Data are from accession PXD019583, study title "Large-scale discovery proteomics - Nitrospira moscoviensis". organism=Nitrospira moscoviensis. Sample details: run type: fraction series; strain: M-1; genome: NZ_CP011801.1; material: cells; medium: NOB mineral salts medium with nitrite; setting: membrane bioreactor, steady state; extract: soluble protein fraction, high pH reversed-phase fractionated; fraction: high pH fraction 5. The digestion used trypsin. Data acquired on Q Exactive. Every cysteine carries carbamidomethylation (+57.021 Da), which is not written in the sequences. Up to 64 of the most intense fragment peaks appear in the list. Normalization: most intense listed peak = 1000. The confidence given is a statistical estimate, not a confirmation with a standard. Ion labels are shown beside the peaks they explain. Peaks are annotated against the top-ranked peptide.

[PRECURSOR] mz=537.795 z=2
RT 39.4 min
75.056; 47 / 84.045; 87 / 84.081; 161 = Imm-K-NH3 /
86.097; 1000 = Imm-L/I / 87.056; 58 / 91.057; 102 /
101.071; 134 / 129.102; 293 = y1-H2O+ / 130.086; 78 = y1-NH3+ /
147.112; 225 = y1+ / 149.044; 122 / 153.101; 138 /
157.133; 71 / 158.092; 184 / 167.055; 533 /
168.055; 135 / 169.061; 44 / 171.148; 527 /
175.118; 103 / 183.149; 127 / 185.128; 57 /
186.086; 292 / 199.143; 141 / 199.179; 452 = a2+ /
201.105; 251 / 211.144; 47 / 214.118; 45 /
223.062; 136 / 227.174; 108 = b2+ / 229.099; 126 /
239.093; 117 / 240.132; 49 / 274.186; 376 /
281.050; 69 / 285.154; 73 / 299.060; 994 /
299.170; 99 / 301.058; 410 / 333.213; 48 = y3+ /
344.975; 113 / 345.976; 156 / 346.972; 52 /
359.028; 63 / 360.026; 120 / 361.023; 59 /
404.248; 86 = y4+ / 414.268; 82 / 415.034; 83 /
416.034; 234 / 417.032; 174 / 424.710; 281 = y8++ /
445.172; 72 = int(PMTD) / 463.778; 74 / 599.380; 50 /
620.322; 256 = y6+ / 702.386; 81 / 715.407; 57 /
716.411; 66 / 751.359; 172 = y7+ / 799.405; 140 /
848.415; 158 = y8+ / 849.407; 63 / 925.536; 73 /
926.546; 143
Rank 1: LIPMTDASVK - 0.99
Modified residues: none | Explained intensity: 31% | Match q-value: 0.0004 | Taxon: Nitrospira moscoviensis | Observed mass: 1073.575 Da | Residues the ladder does not order: T5-D6, S8-V9